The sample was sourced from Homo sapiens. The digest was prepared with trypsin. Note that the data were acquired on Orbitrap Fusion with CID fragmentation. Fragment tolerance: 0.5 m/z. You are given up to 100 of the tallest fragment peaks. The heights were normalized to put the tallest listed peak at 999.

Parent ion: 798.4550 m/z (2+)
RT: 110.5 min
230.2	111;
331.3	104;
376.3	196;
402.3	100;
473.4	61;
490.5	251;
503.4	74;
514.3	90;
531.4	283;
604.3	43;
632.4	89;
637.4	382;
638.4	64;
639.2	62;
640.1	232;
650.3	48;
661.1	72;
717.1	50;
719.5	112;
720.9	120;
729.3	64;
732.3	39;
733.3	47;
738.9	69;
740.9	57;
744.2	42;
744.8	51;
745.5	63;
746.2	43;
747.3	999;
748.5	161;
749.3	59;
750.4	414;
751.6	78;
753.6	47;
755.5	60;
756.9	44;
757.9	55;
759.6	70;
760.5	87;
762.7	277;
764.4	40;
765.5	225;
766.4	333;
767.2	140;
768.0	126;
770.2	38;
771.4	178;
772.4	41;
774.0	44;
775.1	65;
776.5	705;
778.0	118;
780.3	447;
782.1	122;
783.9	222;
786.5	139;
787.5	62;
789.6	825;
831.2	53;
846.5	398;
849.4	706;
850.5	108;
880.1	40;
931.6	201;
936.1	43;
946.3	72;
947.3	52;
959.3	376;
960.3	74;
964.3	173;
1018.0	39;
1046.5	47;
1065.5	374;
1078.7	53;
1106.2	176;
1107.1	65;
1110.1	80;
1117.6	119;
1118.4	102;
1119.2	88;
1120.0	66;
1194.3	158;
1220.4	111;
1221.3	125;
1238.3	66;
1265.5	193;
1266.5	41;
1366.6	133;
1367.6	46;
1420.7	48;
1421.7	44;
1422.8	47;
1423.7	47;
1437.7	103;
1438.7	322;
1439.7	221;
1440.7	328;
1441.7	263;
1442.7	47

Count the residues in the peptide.
Residue count: 10.

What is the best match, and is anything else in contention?
(tmt)-TAETDVLFNK(tmt), probability 0.99

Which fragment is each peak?
- y1, 376.3
- y2, 490.5
- y3, 637.4
- y4, 750.4
- y5, 849.4
- y6, 964.3
- y7, 1065.5
- y8, 1194.3
- y9, 1265.5
- b1, 331.3
- b2, 402.3
- b3, 531.4
- b4, 632.4
- b5, 747.3
- b6, 846.5
- b7, 959.3
- b9, 1220.4
- y4-H2O, 732.3
- y4-NH3, 733.3
- y6-H2O, 946.3
- b5-H2O, 729.3
- a4, 604.3
- precursor-H2O(2+), 789.6
- y3 iso1, 638.4
- y5 iso1, 850.5
- y6-H2O iso1, 947.3
- b7 iso1, 960.3
- y9 iso1, 1266.5

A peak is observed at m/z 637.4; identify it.
At m/z 637.4: y3, corresponding to the last 3 residues (FNK), charge 1+.

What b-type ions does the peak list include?
b1, b2, b3, b4, b5, b6, b7 and b9.